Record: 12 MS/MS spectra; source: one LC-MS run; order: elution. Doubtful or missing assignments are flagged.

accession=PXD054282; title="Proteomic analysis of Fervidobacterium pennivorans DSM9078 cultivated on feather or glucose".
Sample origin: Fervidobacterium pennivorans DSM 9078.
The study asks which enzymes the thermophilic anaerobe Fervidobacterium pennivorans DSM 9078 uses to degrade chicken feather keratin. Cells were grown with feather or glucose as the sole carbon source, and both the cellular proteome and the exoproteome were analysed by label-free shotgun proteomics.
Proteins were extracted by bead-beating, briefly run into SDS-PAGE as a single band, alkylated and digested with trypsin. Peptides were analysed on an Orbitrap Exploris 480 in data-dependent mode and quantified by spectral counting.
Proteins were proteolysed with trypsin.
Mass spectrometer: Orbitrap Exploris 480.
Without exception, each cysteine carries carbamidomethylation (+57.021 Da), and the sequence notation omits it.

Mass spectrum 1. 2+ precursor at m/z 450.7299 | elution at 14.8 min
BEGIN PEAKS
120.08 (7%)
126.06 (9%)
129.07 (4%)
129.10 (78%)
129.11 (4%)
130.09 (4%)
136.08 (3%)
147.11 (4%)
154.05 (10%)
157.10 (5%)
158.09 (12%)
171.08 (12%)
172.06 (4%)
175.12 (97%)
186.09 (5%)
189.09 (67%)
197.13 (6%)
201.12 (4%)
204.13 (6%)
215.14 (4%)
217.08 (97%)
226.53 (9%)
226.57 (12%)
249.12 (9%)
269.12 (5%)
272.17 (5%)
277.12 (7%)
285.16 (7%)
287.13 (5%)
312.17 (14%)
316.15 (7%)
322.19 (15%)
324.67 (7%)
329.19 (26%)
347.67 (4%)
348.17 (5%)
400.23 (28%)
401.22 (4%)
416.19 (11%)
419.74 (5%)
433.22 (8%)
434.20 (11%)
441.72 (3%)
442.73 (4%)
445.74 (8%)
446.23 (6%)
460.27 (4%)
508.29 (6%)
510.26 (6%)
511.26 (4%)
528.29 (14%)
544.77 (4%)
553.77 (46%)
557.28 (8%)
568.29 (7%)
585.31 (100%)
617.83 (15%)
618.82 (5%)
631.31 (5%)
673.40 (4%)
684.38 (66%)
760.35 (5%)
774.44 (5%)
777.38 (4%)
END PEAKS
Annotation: 129.10 = VG-CO internal; 129.11 = immonium R; 157.10 = VG internal; 158.09 = y_1-NH3+; 175.12 = y_1+; 186.09 = GQ internal; 189.09 = a_2+; 217.08 = b_2+; 285.16 = VGQ internal; 312.17 = y_3-NH3+; 316.15 = b_3+; 329.19 = y_3+; 400.23 = y_4+; 441.72 = precursor-H2O++; 528.29 = y_5+; 568.29 = y_6-NH3+; 585.31 = y_6+; 684.38 = y_7+
Top hit: SEVGQAPGR, high
Modifications: none | Bonds covered: 6 of 8 | Source protein: Diguanylate cyclase (GGDEF) domain-containing protein (Ferpe_0784, H9UBK8) | Precursor neutral mass: 899.445 Da

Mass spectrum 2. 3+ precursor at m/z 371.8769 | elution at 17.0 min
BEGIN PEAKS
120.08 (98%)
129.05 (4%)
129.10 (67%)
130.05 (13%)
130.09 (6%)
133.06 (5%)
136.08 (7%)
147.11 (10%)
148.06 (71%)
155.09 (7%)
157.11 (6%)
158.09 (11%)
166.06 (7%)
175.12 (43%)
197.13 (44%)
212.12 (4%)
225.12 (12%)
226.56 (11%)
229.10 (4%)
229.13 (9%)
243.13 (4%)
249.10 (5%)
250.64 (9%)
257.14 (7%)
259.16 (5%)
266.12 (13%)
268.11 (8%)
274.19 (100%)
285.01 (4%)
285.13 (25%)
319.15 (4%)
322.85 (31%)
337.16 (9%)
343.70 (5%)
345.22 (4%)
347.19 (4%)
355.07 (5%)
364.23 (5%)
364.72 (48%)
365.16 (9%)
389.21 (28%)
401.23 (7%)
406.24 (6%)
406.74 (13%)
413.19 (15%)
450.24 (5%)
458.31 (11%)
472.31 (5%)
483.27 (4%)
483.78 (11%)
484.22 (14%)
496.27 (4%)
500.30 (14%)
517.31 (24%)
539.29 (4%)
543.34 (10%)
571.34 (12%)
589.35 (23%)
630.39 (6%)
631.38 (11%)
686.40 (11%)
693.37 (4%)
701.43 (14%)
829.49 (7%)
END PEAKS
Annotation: 120.08 = immonium F; 157.11 = y_1-H2O+; 158.09 = y_1-NH3+; 175.12 = y_1+; 250.64 = y_4-NH3++; 259.16 = y_4++; 266.12 = HQ internal; 274.19 = y_2+; 285.13 = b_2+; 322.85 = y_8+++; 337.16 = HQA internal; 389.21 = y_3+; 406.24 = y_7-H2O++; 406.74 = y_7-NH3++; 413.19 = b_3+; 450.24 = HQAI internal; 483.78 = y_8++; 517.31 = y_4+; 630.39 = y_5+; 701.43 = y_6+; 829.49 = y_7+
Top hit: FHQAIKDVR, high
Modifications: none | Bonds covered: 8 of 8 | Source protein: Serine hydrolase (FSH1) (Ferpe_0578, H9UB17) | Precursor neutral mass: 1112.609 Da

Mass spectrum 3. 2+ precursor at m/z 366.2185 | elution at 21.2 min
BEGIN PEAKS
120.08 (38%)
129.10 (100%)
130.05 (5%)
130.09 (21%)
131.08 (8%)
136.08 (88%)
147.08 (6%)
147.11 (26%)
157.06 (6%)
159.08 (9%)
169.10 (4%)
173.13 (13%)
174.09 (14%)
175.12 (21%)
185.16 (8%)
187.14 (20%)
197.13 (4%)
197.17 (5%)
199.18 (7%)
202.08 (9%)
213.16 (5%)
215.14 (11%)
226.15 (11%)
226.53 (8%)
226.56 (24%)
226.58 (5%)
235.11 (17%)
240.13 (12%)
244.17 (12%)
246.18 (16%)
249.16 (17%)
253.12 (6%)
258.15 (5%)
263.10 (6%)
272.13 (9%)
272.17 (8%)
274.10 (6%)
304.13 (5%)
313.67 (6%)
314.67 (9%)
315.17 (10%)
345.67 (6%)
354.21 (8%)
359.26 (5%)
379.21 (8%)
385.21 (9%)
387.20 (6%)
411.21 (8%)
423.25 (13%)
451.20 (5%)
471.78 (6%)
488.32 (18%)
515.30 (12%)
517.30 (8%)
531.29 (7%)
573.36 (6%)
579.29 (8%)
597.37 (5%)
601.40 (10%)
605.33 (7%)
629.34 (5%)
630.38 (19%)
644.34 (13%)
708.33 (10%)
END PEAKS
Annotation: 129.10 = y_1-H2O+; 130.09 = y_1-NH3+; 131.08 = a_2+; 147.11 = y_1+; 159.08 = b_2+; 246.18 = y_2+; 274.10 = b_3+; 359.26 = y_3+; 573.36 = y_5+; 630.38 = y_6+
Top hit: TGDVIVK, fairly high
Modifications: none | Bonds covered: 6 of 6 | Precursor neutral mass: 730.422 Da

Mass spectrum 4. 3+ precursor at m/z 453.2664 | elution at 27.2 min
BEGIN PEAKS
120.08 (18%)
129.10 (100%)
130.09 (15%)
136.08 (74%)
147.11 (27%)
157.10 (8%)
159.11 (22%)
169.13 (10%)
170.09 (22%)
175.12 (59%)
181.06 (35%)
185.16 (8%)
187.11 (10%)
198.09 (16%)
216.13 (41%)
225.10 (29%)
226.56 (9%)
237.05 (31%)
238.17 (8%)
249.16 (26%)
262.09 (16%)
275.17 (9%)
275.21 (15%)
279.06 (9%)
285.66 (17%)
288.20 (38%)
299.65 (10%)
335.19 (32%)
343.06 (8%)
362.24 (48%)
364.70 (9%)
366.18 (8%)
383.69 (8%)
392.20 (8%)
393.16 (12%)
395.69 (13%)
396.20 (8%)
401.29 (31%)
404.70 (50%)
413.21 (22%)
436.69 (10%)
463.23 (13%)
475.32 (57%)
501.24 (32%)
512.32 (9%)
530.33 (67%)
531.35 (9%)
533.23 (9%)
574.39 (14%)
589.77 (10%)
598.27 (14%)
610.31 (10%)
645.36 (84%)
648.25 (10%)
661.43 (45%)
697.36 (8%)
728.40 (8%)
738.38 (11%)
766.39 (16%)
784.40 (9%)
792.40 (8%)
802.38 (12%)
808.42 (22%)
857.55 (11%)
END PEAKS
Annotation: 129.10 = y_1-H2O+; 130.09 = y_1-NH3+; 136.08 = immonium Y; 147.11 = y_1+; 238.17 = y_4++; 249.16 = a_2+; 275.21 = y_2+; 299.65 = b_5++; 362.24 = y_3+; 396.20 = b_3-H2O+; 475.32 = y_4+; 501.24 = b_4+; 574.39 = y_5+; 661.43 = y_6+; 697.36 = b_6+; 766.39 = b_7-H2O+; 784.40 = b_7+; 857.55 = y_8+
Top hit: YIHSPVSVISKK, high
Modifications: none | Bonds covered: 8 of 11 | Source protein: Peptidase family protein (Ferpe_1344, H9UD28) | Precursor neutral mass: 1356.777 Da
Probably mixed in: NM(ox)DEILR [z=2] - 175.12 = y_1+; 262.09 = b_2+; 288.20 = y_2+; 401.29 = y_3+; 530.33 = y_4+; 645.36 = y_5+; 792.40 = y_6+

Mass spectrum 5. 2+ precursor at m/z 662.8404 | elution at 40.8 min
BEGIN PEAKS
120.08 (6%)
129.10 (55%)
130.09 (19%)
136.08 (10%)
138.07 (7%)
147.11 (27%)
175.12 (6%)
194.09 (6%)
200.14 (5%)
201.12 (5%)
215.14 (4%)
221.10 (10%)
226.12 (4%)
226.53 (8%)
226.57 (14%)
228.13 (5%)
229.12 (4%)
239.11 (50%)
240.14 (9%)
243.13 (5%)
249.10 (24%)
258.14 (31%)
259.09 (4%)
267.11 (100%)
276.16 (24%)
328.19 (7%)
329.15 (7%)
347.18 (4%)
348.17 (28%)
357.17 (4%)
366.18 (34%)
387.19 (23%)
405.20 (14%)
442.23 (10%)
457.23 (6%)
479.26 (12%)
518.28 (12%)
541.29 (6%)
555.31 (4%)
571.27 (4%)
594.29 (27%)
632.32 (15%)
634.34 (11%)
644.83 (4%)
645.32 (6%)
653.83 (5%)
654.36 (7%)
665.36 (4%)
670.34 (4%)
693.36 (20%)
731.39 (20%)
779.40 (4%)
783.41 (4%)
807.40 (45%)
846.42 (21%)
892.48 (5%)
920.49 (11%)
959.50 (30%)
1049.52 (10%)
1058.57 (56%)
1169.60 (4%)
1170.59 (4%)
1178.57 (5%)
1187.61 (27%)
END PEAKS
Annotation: 129.10 = y_1-H2O+; 130.09 = y_1-NH3+; 147.11 = y_1+; 200.14 = NI-CO internal; 201.12 = EV-CO internal; 215.14 = IE-CO internal; 228.13 = NI internal; 229.12 = EV internal; 239.11 = a_2+; 243.13 = IE internal; 249.10 = b_2-H2O+; 258.14 = y_2-H2O+; 259.09 = EE internal; 267.11 = b_2+; 276.16 = y_2+; 328.19 = VID internal; 329.15 = DVN internal; 347.18 = b_6++; 348.17 = b_3-H2O+; 357.17 = NIE internal; 366.18 = b_3+; 387.19 = y_3-H2O+; 405.20 = y_3+; 442.23 = IDVN internal; 457.23 = EVID internal; 479.26 = b_4+; 518.28 = y_4+; 594.29 = b_5+; 632.32 = y_5+; 653.83 = precursor-H2O++; 665.36 = a_6+; 693.36 = b_6+; 731.39 = y_6+; 779.40 = a_7+; 807.40 = b_7+; 846.42 = y_7+; 920.49 = b_8+; 959.50 = y_8+; 1049.52 = b_9+; 1058.57 = y_9+; 1169.60 = y_10-H2O+; 1170.59 = y_10-NH3+; 1178.57 = b_10+; 1187.61 = y_10+
Top hit: HEVIDVNIEEK, medium; HEVIDVNLEEK, very low
I/L variants: identical fragment masses.
Precursor neutral mass: 1323.666 Da

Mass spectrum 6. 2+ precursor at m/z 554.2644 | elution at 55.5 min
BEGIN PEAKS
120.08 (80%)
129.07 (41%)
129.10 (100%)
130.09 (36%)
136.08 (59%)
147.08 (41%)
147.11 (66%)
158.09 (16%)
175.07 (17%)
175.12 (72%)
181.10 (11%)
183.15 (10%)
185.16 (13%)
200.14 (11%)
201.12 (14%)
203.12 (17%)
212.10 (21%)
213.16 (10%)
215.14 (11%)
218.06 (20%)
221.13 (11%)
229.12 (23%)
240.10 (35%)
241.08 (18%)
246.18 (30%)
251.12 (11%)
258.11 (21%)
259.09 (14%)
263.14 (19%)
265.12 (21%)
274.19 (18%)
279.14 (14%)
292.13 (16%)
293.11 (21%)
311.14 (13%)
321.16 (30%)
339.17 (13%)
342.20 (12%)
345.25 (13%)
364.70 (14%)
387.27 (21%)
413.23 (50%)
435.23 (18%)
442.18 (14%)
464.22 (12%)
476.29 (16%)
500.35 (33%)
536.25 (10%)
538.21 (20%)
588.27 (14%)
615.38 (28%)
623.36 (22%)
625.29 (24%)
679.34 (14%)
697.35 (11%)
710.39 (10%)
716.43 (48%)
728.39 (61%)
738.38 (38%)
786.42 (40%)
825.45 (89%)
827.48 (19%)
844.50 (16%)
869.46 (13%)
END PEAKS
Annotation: 120.08 = immonium F; 129.10 = y_1-H2O+; 130.09 = y_1-NH3+; 136.08 = immonium Y; 147.08 = a_2+; 147.11 = y_1+; 175.07 = b_2+; 246.18 = y_2+; 345.25 = y_3+; 442.18 = YFM internal; 476.29 = y_4+; 623.36 = y_5+; 786.42 = y_6+; 869.46 = y_7-CH4SO+
Top hit: SSM(ox)YFMVVK, high
Modifications: oxidation on M3 | Bonds covered: 7 of 8 | Source protein: Amino acid/amide ABC transporter substrate-binding protein, HAAT family (Ferpe_0633, H9UB69) | Precursor neutral mass: 1106.514 Da
Probably mixed in: EQVEEEAQTDLIVR [z=3] - 175.12 = y_1+; 258.11 = b_2+; 274.19 = y_2+; 387.27 = y_3+; 500.35 = y_4+; 615.38 = y_5+; 716.43 = y_6+

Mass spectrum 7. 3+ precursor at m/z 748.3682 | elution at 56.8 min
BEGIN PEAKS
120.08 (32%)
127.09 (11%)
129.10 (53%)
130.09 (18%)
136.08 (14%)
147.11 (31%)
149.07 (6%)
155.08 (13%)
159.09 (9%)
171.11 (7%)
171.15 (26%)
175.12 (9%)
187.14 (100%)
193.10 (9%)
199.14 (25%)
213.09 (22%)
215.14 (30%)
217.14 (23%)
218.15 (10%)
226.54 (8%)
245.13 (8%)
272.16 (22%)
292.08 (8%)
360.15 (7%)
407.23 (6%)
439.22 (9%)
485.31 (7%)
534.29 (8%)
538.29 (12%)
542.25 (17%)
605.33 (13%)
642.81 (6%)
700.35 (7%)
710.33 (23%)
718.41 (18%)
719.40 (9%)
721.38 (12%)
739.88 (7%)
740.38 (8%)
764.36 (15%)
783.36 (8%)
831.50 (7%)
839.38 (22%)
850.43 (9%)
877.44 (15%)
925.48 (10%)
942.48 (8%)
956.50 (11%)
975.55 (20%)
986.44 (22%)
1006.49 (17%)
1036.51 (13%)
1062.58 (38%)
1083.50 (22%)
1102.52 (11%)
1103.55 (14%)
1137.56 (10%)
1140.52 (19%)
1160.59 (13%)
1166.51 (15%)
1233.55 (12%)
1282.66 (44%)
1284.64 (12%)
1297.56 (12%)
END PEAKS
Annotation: 120.08 = immonium F; 129.10 = b_2++; 130.09 = y_1-NH3+; 136.08 = immonium Y; 147.11 = y_1+; 439.22 = y_3+; 485.31 = b_4+; 538.29 = y_4+; 542.25 = y_9++; 710.33 = y_6+; 839.38 = y_7+; 956.50 = b_9+; 986.44 = y_8+; 1083.50 = y_9+; 1140.52 = y_10+; 1160.59 = b_11+
Top hit: KKIDPTSEGFGPFEGDVYEK, high
Modifications: none | Bonds covered: 11 of 19 | Source protein: Glutamine synthetase, type I (Ferpe_1870, H9UEH6) | Precursor neutral mass: 2242.083 Da
Probably mixed in: TIGYSGSILATQSAK [z=2] - 215.14 = b_2+; 218.15 = y_2+; 272.16 = b_3+; 534.29 = y_5+; 605.33 = y_6+; 718.41 = y_7+; 975.55 = y_10+; 1062.58 = y_11+; 1282.66 = y_13+

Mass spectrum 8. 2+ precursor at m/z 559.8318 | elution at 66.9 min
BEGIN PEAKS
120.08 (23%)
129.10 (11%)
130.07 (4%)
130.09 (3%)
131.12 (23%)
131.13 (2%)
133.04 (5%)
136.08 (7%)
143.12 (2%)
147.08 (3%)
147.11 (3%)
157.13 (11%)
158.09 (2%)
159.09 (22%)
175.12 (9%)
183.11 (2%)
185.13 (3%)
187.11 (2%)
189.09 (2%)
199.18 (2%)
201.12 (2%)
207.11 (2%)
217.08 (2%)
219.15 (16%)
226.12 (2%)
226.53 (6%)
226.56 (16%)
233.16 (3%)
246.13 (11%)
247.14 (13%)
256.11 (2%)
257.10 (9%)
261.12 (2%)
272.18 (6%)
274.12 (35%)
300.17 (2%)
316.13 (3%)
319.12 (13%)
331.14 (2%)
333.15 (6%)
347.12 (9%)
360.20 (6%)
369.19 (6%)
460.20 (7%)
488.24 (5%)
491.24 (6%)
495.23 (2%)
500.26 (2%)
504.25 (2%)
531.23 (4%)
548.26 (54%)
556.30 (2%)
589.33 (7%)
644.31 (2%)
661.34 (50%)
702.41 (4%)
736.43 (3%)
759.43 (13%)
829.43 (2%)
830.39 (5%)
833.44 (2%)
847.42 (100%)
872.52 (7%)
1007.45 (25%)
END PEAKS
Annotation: 120.08 = immonium F; 129.10 = y_1-H2O+; 130.09 = y_1-NH3+; 147.11 = y_1+; 187.11 = y_2-NH3+; 219.15 = a_2+; 247.14 = b_2+; 589.33 = y_6+; 702.41 = y_7+; 759.43 = y_8+; 872.52 = y_9+
Top hit: VFIGIGTNLGK, fairly high
Modifications: none | Bonds covered: 5 of 10 | Source protein: 2-amino-4-hydroxy-6-hydroxymethyldihydropteridine diphosphokinase (Ferpe_2027, H9UEY1) | Precursor neutral mass: 1117.649 Da
Probably mixed in: ICWLGMGQR [z=2] - 175.12 = y_1+; 274.12 = b_2+; 360.20 = y_3+; 491.24 = y_4+; 548.26 = y_5+; 661.34 = y_6+; 847.42 = y_7+; 1007.45 = y_8+

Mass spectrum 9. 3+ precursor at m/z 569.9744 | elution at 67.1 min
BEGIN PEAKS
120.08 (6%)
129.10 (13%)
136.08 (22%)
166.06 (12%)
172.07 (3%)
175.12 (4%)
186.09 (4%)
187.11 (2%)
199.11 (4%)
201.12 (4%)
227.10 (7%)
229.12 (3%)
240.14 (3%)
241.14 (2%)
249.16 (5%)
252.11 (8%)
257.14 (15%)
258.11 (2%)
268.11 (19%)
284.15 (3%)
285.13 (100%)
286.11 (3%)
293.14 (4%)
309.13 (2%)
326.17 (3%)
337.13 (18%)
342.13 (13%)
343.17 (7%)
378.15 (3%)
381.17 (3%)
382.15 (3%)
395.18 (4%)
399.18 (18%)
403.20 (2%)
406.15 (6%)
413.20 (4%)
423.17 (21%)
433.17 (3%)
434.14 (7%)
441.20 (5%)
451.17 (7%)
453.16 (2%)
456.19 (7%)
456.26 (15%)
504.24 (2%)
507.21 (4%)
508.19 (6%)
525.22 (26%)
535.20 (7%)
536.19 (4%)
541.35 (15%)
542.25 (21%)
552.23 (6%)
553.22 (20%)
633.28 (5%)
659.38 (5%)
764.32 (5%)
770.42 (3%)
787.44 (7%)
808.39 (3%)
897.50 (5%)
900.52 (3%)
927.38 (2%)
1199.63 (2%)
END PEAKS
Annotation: 136.08 = immonium Y; 175.12 = y_1+; 240.14 = b_2+; 403.20 = b_3+; 659.38 = y_5+; 770.42 = y_6-NH3+; 787.44 = y_6+; 808.39 = b_6+; 900.52 = y_7+
Top hit: (pyro)-QKYYELIQNEIKR, fairly high
Modifications: cyclisation to pyroglutamate on the N-terminus | Bonds covered: 6 of 12 | Source protein: Diguanylate cyclase (GGDEF) domain-containing protein (Ferpe_0785, H9UBK9) | Precursor neutral mass: 1706.901 Da

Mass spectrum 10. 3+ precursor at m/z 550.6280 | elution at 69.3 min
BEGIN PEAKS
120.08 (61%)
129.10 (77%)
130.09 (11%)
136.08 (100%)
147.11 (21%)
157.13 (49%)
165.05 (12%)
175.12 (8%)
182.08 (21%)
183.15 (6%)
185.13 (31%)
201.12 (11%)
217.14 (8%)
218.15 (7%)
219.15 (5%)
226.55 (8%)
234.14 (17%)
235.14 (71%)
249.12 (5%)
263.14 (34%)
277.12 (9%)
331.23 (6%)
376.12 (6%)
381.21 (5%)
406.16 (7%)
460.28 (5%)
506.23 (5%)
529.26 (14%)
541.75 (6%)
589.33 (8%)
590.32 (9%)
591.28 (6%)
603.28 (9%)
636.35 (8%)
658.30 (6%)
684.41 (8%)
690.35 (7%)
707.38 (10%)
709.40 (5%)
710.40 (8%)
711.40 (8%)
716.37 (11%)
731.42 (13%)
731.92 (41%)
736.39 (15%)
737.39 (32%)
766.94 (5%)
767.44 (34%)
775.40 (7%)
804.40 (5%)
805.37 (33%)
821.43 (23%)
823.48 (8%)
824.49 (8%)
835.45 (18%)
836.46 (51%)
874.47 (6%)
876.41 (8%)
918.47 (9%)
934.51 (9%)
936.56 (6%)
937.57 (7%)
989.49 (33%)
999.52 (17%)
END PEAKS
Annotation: 120.08 = immonium F; 129.10 = y_1-H2O+; 130.09 = y_1-NH3+; 147.11 = y_1+; 603.28 = b_5+; 636.35 = y_5+; 690.35 = y_6-NH3+; 707.38 = y_6+; 716.37 = b_6+; 804.40 = y_7-NH3+; 821.43 = y_7+; 934.51 = y_8+
Top hit: KVMEDILNAFREGK, fairly high
Modifications: none | Bonds covered: 6 of 13 | Source protein: (E)-4-hydroxy-3-methyl-but-2-enyl pyrophosphate reductase (Ferpe_1885, H9UEJ1) | Precursor neutral mass: 1648.862 Da

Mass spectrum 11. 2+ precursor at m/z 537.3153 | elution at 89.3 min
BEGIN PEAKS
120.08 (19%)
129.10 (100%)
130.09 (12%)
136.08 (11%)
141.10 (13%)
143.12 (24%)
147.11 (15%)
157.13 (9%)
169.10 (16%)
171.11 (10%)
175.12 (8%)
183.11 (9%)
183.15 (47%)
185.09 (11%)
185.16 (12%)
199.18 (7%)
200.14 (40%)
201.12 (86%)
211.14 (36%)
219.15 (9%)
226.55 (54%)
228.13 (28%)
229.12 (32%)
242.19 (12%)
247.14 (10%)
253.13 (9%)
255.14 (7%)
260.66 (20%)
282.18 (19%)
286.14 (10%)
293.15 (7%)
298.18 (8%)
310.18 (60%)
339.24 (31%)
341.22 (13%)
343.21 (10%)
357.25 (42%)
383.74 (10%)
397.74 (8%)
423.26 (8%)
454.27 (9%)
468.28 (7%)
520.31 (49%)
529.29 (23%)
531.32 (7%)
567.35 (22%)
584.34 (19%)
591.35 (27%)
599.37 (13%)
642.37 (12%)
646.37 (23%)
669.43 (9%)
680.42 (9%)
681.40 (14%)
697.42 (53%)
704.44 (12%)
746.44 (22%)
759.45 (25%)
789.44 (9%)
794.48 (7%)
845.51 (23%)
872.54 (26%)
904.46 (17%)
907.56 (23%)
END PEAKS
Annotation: 120.08 = immonium F; 129.10 = y_1-H2O+; 130.09 = y_1-NH3+; 147.11 = y_1+; 201.12 = a_2+; 229.12 = b_2+; 242.19 = y_2-H2O+; 310.18 = b_3-H2O+; 339.24 = y_3-H2O+; 357.25 = y_3+; 423.26 = y_7++; 468.28 = y_4-H2O+; 599.37 = y_5+; 746.44 = y_6+; 845.51 = y_7+
Top hit: DIVFLEPLK, high
Modifications: none | Bonds covered: 5 of 8 | Source protein: ATPase (Ferpe_0159, H9U9W9) | Precursor neutral mass: 1072.616 Da
Probably mixed in: NLLKDLPIIAPIKY [z=3] - 228.13 = b_2+; 341.22 = b_3+; 520.31 = y_4+; 584.34 = b_5+; 591.35 = y_5+; 697.42 = b_6+; 794.48 = b_7+; 907.56 = b_8+

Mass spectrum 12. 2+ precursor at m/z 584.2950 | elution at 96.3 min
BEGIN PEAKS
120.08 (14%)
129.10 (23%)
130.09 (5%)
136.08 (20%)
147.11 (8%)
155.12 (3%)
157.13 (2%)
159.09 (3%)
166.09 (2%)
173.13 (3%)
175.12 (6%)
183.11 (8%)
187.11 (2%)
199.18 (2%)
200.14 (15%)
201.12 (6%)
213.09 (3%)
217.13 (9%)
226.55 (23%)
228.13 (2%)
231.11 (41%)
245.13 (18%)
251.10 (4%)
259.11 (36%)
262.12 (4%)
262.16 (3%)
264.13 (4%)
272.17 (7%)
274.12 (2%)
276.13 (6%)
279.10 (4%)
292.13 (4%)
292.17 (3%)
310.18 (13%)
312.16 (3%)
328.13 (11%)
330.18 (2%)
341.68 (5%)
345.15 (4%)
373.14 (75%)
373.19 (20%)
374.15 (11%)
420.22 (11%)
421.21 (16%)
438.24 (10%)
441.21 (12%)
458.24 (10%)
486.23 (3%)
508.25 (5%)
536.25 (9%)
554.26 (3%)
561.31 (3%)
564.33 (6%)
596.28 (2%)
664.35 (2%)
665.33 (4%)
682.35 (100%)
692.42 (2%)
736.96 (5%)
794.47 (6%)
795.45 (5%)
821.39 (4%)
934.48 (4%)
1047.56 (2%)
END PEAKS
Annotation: 120.08 = immonium F; 129.10 = y_1-H2O+; 130.09 = y_1-NH3+; 136.08 = immonium Y; 147.11 = y_1+; 200.14 = NI-CO internal; 217.13 = PF-CO internal; 228.13 = NI internal; 231.11 = a_2+; 245.13 = PF internal; 259.11 = b_2+; 262.12 = FN internal; 264.13 = QY-CO internal; 276.13 = FQ internal; 292.13 = QY internal; 292.17 = y_2-H2O+; 310.18 = y_2+; 341.68 = y_5++; 420.22 = y_3-H2O+; 421.21 = y_3-NH3+; 438.24 = y_3+; 458.24 = a_4+; 486.23 = b_4+; 536.25 = PFQY internal; 665.33 = y_5-NH3+; 682.35 = y_5+
Top hit: (pyro)-QFNIPFQYK, high
Modifications: cyclisation to pyroglutamate on the N-terminus | Bonds covered: 5 of 8 | Source protein: Peptidase family protein (Ferpe_1344, H9UD28) | Precursor neutral mass: 1166.575 Da